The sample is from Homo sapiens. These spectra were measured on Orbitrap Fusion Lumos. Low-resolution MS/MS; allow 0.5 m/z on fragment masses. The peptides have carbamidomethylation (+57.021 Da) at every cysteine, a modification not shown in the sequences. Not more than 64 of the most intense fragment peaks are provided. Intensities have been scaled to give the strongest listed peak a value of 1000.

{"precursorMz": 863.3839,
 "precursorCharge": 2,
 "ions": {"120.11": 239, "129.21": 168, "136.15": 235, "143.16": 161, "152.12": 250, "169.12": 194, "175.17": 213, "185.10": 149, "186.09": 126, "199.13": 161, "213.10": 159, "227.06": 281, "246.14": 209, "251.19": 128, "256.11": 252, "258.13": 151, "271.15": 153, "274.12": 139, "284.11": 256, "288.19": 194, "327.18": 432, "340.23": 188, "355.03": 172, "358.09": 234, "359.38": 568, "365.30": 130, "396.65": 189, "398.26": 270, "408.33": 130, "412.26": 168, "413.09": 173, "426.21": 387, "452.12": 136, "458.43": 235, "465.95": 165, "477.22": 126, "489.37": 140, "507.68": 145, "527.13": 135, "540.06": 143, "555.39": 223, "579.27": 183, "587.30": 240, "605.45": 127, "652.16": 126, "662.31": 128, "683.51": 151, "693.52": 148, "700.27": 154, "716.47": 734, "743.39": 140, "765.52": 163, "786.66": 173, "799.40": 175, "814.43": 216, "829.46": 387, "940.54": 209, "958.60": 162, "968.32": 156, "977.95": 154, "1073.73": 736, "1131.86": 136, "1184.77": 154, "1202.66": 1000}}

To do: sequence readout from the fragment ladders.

The precursor at m/z 863.3839 with charge 2+ has a neutral mass of 1724.753 Da.

y ladder as read from the C-terminus, with water plus a proton (19.018) as the base:
y1 175.17: +156.15 = R
y2 288.19: +113.02 = L/I
y3 359.38: +71.19 = A
y4 458.43: +99.05 = V
y5 587.30: +128.87 = E
y6 716.47: +129.17 = E
y7 829.46: +112.99 = L/I
y8 958.60: +129.14 = E
y9 1073.73: +115.13 = D
y10 1202.66: +128.93 = E
Remainder from the last y ion to MH+: 523.10 = a gap, not read here

Stepping through the b ions from the N-terminus, beginning from a proton (1.007):
b2 143.16: +142.15 = possibly A + A
b3 258.13: +114.97 = D

Given the precursor mass, the b ion at 258.13 and the y ion at 1202.66 break bonds that are 265.98 apart: a gap, perhaps E + H

From these steps alone: [142.15]D[265.98]EDELEEVALR. L = Leu or Ile.

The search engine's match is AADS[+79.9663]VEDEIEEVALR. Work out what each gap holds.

AA accounts for the 142.15 gap (calc. 142.074).
S[+79.9663]V accounts for the 265.98 gap (calc. 266.067).
Whole peptide: calculated 1724.751 Da, measured 1724.753.

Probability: 99%
Fragment assignments:
175.17: y(1) +R
288.19: y(2) +L
359.38: y(3) +A
458.43: y(4) +V
587.30: y(5) +E
716.47: y(6) +E
829.46: y(7) +I
958.60: y(8) +E
1073.73: y(9) +D
1202.66: y(10) +E
143.16: b(2) +AA
258.13: b(3) +D
271.15: y(2)-NH3
940.54: y(8)-H2O
327.18: b(4)-H3PO4
426.21: b(5)-H3PO4
555.39: b(6)-H3PO4
799.40: b(8)-H3PO4
814.43: parent-H3PO4++